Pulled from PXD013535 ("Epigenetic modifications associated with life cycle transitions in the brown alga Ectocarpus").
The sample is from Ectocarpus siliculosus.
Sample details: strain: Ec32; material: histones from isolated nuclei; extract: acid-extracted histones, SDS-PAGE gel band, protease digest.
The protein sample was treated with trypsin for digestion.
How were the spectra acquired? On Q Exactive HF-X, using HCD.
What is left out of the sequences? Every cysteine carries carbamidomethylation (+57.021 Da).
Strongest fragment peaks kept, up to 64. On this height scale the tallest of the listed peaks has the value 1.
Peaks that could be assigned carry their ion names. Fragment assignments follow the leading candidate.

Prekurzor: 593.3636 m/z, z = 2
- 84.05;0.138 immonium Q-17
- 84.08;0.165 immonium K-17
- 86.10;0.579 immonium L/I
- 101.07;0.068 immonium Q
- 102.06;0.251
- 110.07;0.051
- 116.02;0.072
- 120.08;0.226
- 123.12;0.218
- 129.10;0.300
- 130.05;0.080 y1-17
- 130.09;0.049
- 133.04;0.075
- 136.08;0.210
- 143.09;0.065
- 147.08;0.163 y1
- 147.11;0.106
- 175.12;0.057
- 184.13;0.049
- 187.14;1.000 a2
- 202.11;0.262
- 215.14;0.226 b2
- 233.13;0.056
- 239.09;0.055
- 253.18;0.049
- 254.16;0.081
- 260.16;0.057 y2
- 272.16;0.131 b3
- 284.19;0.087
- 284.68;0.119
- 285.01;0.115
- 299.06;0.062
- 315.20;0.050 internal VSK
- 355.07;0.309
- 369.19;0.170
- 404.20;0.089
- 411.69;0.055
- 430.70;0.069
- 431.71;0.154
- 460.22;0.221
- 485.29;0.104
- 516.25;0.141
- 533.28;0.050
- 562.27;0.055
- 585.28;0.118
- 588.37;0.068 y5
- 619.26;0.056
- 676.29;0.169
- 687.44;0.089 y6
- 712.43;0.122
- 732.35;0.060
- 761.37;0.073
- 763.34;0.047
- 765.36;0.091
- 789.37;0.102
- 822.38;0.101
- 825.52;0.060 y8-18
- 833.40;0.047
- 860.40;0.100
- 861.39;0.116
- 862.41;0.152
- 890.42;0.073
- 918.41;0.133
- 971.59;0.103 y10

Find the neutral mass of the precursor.
Using (m/z − 1.00728) × 2, the mass is 1184.713 Da.

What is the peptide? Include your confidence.
* TIGAGVVSKIIQ (99%)

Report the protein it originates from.
Elongation factor Tu, chloroplastic (tufA, D1J725), residues 398 to 409.

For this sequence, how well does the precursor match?
Compared with the calculated m/z (593.3637), the error amounts to -0.2 ppm.